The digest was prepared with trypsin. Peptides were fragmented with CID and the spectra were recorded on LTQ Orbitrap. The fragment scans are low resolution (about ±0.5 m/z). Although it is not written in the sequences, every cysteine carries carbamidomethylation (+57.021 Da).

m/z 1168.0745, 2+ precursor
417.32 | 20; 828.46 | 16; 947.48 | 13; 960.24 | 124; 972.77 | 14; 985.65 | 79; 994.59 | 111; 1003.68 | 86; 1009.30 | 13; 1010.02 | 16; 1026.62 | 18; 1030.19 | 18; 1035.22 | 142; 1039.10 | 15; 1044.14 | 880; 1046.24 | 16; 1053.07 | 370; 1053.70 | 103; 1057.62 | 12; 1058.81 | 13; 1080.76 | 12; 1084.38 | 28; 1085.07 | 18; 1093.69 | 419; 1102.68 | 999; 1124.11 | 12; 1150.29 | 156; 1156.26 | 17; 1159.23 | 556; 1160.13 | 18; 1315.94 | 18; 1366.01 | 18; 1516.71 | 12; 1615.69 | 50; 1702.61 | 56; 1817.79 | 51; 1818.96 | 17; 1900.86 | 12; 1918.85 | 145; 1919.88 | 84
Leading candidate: VLYDAELSQMQTHVSDTSVVL
Assignment confidence: 99%
Alternatives: none
Molecular formula: C101H163N25O36S
Calculated mass: 2334.1413 Da
Intensity explained: 86%
Peptide ends: one end was not made by the enzyme
Stretches of unproven order: V1-M10, Q11-H13
Assignments: 1150.29: b10 | 1516.71: b13 | 1615.69: b14 | 1702.61: b15 | 1817.79: b16 | 1918.85: b17 | 960.24: b17^2 | 1003.68: b18^2 | 1102.68: b20^2 | 1900.86: b17-18 | 994.59: b18-18^2 | 1044.14: b19-18^2 | 1093.69: b20-18^2 | 1053.07: b19^2 or y19-18^2 | 1159.23: prec-18^2 | 1818.96: b16 M+1 | 1919.88: b17 M+1